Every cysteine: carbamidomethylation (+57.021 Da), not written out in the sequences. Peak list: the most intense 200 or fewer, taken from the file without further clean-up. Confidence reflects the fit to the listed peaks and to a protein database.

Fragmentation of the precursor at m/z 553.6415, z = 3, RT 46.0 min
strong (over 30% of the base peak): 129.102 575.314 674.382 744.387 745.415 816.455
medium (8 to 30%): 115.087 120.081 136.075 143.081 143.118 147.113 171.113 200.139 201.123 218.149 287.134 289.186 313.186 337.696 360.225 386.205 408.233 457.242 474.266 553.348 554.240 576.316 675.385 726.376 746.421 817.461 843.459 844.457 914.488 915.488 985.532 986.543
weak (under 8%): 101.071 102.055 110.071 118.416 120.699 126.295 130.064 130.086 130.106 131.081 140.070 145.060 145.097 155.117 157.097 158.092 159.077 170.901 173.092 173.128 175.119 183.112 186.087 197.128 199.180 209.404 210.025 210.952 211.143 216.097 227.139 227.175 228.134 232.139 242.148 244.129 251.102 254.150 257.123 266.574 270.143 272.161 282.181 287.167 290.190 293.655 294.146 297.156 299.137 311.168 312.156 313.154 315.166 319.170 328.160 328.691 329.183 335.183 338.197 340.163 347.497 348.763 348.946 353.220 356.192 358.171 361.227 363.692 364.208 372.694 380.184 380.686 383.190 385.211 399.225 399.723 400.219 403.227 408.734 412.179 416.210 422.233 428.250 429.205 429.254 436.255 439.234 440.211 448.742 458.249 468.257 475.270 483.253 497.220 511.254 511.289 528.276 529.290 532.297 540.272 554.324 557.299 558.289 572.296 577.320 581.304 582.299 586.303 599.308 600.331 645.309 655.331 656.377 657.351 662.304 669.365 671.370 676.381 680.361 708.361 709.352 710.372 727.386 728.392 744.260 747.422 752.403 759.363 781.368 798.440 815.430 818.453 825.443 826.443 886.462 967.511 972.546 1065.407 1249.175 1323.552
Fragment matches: y1 at 147.113; y2 at 218.149; y3 at 289.186; y3++ at 145.097; y4 at 360.225; y5 at 474.266; y6 at 575.314; y7 at 674.382; y7++ at 337.696; y8 at 745.415; y9 at 816.455; y11 at 972.546; b2 at 200.139; b3 at 329.183; b4 at 428.250; b5 at 529.290; b6 at 600.331; b8 at 744.387; b8++ at 372.694; b9 at 843.459; b9++ at 422.233; b10 at 914.488; b11 at 985.532; y1-H2O at 129.102; y1-NH3 at 130.086; y2-NH3 at 201.123; y3-NH3 at 272.161; y5-NH3 at 457.242; y6-H2O at 557.299; y6-NH3 at 558.289; y7-H2O at 656.377; y7-NH3 at 657.351; y7-H2O++ at 328.691; y8-H2O++ at 364.208; y9-H2O at 798.440; y9-H2O++ at 399.723; y9-NH3++ at 400.219; b2-NH3 at 183.112; b3-H2O at 311.168; b3-NH3 at 312.156; b5-H2O at 511.289; b7-H2O++ at 335.183; b8-H2O at 726.376; b8-H2O++ at 363.692; b9-H2O at 825.443; b10-H2O++ at 448.742; b11-H2O at 967.511; internal-AA-CO at 115.087; internal-AS-CO at 131.081; internal-AA at 143.081; internal-VA-CO at 143.118; internal-SG at 145.060; internal-GV at 157.097; internal-NA-CO at 158.092; internal-AS at 159.077; internal-VA at 171.113; internal-TA at 173.092; internal-NA at 186.087; internal-TN at 216.097; internal-GVA at 228.134; internal-VAA at 242.148; internal-SGV at 244.129; internal-NAA at 257.123; internal-TNA at 287.134; internal-VTN-H2O at 297.156; internal-VTN at 315.166; internal-NAAA at 328.160; internal-TNAA at 358.171; internal-AVTN at 386.205; imm E at 102.055; y1-H2O M+1 at 130.106; y3 M+1 at 290.190; y7++ M+1 at 338.197; y4 M+1 at 361.227; b4 M+1 at 429.254; y5 M+1 at 475.270; y6 M+1 at 576.316; y6 M+2 at 577.320; y7 M+1 at 675.385; y8 M+1 at 746.421; y8 M+2 at 747.422; y9 M+1 at 817.461; b9-H2O M+1 at 826.443; b9 M+1 at 844.457; b10 M+1 at 915.488; b11 M+1 at 986.543
Candidates, best first: {"AKEVTASGVAAVTNAAAK": "confident"}
Modifications: none
Formula: C70H123N21O25
Theoretical neutral mass: 1657.8999 Da
Precursor mass error: +1.7 ppm
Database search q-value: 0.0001
From protein: CRAL-TRIO domain-containing protein (AXG93_725s1190, A0A176WE05)
Protein positions: 307-324
Taxon: Marchantia polymorpha
Precursor neutral mass: 1657.903 Da

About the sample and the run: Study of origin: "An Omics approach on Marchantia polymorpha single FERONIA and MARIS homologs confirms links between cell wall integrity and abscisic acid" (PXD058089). This sample is of Marchantia polymorpha origin. Conditions of this sample: run type: fraction series; material: thallus with rhizoids; pooled conditions: Tak-1, Tak-2, Mpfer-1, Mpmri-1; extract: strong cation exchange fractionation; fraction: SCX fraction 7. The protein sample was treated with trypsin for digestion. Fragmentation by HCD; spectra measured on Q Exactive Plus.